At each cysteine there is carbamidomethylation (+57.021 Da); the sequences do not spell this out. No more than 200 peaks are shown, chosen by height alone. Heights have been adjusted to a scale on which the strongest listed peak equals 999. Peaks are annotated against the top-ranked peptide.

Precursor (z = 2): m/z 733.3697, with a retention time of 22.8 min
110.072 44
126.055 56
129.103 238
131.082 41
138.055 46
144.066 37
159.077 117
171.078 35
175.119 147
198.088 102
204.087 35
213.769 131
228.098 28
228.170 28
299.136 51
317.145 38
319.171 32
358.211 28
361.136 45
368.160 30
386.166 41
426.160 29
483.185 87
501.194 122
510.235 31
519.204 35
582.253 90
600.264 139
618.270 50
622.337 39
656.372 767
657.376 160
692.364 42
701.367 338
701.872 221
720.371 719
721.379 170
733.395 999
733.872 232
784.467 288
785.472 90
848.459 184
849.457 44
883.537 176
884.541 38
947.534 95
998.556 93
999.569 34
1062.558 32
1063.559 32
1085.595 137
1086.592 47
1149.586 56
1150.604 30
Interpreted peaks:
656.372	y6-CH4SO
720.371	y6
701.367	prec-CH4SO 2+
784.467	y7-CH4SO
701.872	prec-CH4SO 2+ isotope
848.459	y7
883.537	y8-CH4SO
721.379	y6 isotope
657.376	y6-CH4SO isotope
175.119	y1
600.264	b7-H2O
1085.595	y10-CH4SO
501.194	b6-H2O
159.077	b2
198.088	b3-H2O
947.534	y8
998.556	y9-CH4SO
785.472	y7-CH4SO isotope
1149.586	y10
299.136	b4-H2O
618.270	b7
1086.592	y10-CH4SO isotope
361.136	int. GTSD
849.457	y7 isotope
131.082	a2
386.166	b5-H2O
317.145	b4
884.541	y8-CH4SO isotope
519.204	b6
1063.559	y9 isotope
1062.558	y9
510.235	y4
228.170	int. VK
Sequence: GTGTSDVKPLTM[Oxidation]SR (firm)
Molecular formula: C59H104N18O23S | Theoretical neutral mass: 1464.7242 Da | Precursor error: +0.4 ppm | Intensity explained: 67% | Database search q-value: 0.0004 | Protein: Fibrinogen C-terminal domain-containing protein (DPMN_051348, A0A9D4CIY8) | Residues: 94-107 | Taxon: Dreissena polymorpha | Precursor neutral mass: 1464.725 Da | Residues whose order the peaks leave open: G1-T2, G3-T4, P9-L10, T11-S13

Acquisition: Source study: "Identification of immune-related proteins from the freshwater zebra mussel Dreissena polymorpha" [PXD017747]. In terms of species, the sample is from Dreissena polymorpha. Proteins were proteolysed with trypsin. The instrument used was Q Exactive HF.